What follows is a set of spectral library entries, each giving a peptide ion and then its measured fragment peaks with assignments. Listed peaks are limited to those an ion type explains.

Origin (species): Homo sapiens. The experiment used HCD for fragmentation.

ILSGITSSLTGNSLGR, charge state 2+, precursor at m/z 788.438
145.060 -> I=52 int. SG
158.092 -> I=65 y1-NH3
173.128 -> I=69 int. LS-CO
175.118 -> I=249 y1
197.128 -> I=48 int. IT-H2O
199.180 -> I=672 a2
201.123 -> I=118 int. LS
215.138 -> I=117 int. IT
227.175 -> I=350 b2
232.140 -> I=103 y2
240.133 -> I=141 int. LSG-H2O
258.144 -> I=251 int. LSG
272.160 -> I=60 int. GIT
314.206 -> I=58 b3
343.232 -> I=128 a4
345.223 -> I=54 y3
353.217 -> I=166 b4-H2O
359.191 -> I=92 int. SGIT
371.228 -> I=260 b4
432.256 -> I=59 y4
603.318 -> I=234 y6
704.366 -> I=416 y7
817.453 -> I=226 y8
904.484 -> I=289 y9
991.514 -> I=511 y10
1074.557 -> I=61 y11-H2O
1092.561 -> I=999 y11
1205.642 -> I=79 y12
1262.668 -> I=148 y13
1349.697 -> I=363 y14
Reliability: 99%